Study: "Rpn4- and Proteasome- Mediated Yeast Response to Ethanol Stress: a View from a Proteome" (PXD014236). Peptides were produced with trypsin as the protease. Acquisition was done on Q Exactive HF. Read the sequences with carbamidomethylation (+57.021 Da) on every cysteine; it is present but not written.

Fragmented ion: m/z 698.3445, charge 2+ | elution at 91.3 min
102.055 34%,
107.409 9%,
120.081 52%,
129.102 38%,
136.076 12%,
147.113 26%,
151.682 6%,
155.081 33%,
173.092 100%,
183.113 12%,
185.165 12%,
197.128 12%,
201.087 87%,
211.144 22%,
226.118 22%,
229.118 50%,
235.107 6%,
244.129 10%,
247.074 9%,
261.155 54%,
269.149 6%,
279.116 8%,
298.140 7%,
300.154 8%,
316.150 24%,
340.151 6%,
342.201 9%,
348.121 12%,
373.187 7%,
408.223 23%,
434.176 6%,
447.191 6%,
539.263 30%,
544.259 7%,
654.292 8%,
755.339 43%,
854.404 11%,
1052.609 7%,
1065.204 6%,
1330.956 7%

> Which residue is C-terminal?
Lysine, i.e. K.

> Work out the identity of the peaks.
imm E	102.055
imm F	120.081
y1-H2O	129.102
y1	147.113
a2	173.092
b2	201.087
internal-LD	229.118
y2-NH3	244.129
internal-DM	247.074
y2	261.155
internal-MF	279.116
internal-VTD-H2O	298.140
internal-VTD	316.150
internal-LDL	342.201
internal-TDM	348.121
y3	408.223
internal-VTDM	447.191
y4	539.263
y5	654.292
y6	755.339
y7	854.404

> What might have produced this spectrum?
AELDLVTDMFNK, probability 0.99

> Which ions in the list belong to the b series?
b2.

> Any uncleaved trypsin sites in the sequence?
No.

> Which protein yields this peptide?
Mitochondrial import inner membrane translocase subunit TIM10 (TIM10, P87108), residues 24 to 35.